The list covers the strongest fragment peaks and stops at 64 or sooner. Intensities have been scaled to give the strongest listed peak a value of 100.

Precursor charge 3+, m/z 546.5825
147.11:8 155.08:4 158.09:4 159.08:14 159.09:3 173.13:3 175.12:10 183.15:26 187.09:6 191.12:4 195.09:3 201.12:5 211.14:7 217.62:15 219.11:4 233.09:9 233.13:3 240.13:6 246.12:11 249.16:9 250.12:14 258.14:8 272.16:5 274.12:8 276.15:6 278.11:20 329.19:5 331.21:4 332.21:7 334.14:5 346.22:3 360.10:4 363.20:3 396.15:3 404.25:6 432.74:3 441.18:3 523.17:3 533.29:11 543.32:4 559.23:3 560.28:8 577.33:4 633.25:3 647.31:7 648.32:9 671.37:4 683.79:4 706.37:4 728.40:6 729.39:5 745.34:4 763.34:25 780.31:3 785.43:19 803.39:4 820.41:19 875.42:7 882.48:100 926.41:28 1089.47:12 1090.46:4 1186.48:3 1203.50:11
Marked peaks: {"147.11": "y1+", "276.15": "y2+", "404.25": "y3+", "533.29": "y4+", "648.32": "y5+", "763.34": "y6+", "926.41": "y7+", "1089.47": "y8+", "1203.50": "y9+", "683.79": "y10++", "159.08": "b2+", "272.16": "b3+", "258.14": "y2-H2O+", "745.34": "y6-H2O+", "1186.48": "y9-NH3+", "360.10": "internal-DDE", "441.18": "internal-YNY", "523.17": "internal-YDDE"}
Top candidate: TGLYNYYDDEKEK (prob. 99%)
Share of listed intensity explained: 28%
Backbone bonds with an ion: 11 of 12
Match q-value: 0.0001
Source protein: Serpin H1 (SERPINH1, P50454)
Protein's organism: Homo sapiens
Neutral mass: 1636.726 Da
Residues whose order the peaks leave open: T1-G2

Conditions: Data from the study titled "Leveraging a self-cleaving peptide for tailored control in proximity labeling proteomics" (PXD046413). This sample is of Homo sapiens origin. Digestion: trypsin. Spectra were acquired on Q Exactive HF. These are deconvoluted peaks, so an ion of higher charge, the precursor included, can appear at its 1+ m/z.